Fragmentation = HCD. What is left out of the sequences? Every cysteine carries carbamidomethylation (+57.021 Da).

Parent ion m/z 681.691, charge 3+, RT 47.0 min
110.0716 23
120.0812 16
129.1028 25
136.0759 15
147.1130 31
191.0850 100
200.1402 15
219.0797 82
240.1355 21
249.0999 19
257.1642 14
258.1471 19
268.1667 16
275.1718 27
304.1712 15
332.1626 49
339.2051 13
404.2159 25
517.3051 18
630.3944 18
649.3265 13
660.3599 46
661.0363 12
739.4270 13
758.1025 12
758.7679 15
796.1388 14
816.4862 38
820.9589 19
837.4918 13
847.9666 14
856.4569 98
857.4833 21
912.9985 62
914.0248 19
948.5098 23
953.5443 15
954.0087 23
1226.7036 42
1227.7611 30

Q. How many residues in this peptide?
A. A total of 18 residues.

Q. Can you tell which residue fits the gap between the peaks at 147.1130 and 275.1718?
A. The step is 128.0588; glutamine (Q) has residue mass 128.0586 and matches it.

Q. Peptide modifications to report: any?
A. Yes (oxidation on M1).

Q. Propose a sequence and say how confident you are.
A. M(ox)AIAYNHPDVVSVILEQK
Estimated probability: 99%

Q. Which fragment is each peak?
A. 110.0716 = Imm-H; 129.1028 = y1-H2O; 136.0759 = Imm-Y; 147.1130 = y1; 191.0850 = a2; 219.0797 = b2; 258.1471 = y2-NH3; 268.1667 = b3-CH4SO; 275.1718 = y2; 304.1712 = a3; 332.1626 = b3; 339.2051 = b4-CH4SO; 404.2159 = y3; 517.3051 = y4; 660.3599 = p-CH4SO^3; 816.4862 = y7; 856.4569 = y15^2; 912.9985 = y16^2; 948.5098 = y17^2; 1226.7036 = y11

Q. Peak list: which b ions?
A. b2 and b3.

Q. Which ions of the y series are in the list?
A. y1, y2, y3, y4, y7, y11, y15, y16 and y17.

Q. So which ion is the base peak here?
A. mz=191.0850; ion=a2; description=the first 2 residues (MA), charge 1+, minus CO